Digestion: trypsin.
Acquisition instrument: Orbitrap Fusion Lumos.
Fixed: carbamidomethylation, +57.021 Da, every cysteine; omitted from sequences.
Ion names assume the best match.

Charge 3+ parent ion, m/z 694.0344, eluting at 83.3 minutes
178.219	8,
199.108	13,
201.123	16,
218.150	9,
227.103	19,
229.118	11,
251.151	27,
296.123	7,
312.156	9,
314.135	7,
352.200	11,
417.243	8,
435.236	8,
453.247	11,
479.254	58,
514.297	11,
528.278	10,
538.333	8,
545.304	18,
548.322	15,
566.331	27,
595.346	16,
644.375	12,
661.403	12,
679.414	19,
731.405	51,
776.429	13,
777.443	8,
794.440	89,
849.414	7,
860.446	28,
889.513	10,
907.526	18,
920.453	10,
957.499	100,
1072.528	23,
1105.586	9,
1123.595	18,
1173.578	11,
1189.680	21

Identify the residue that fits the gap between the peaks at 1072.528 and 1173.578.
That is a gap of 101.050, so it matches threonine (T) (residue mass 101.048).

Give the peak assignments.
{"218.150": "y2", "417.243": "y4", "545.304": "y5", "644.375": "y6", "731.405": "y7", "860.446": "y8", "957.499": "y9", "479.254": "y9^2+", "1072.528": "y10", "1173.578": "y11", "251.151": "b2", "352.200": "b3", "453.247": "b4", "566.331": "b5", "679.414": "b6", "794.440": "b7", "907.526": "b8", "1123.595": "b10", "201.123": "y2-NH3", "528.278": "y5-NH3", "435.236": "b4-H2O", "548.322": "b5-H2O", "661.403": "b6-H2O", "776.429": "b7-H2O", "889.513": "b8-H2O", "1105.586": "b10-H2O", "538.333": "a5", "199.108": "PQ(deam)-CO internal", "227.103": "PQ(deam) internal", "229.118": "LD internal", "296.123": "TDP-H2O internal", "314.135": "TDP internal"}

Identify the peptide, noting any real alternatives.
LHTTLLDITDPQ(deam)SVQQAAK
Probability: 98%

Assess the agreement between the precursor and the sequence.
Referenced to the computed m/z of 694.0355, the error is -1.6 ppm.

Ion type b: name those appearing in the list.
b2, b3, b4, b5, b6, b7, b8 and b10.

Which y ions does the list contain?
y2, y4, y5, y6, y7, y8, y9, y10 and y11.

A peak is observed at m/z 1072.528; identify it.
The peak at m/z 1072.528 comes from y10, that is, the last 10 residues (DPQSVQQAAK), charge 1+.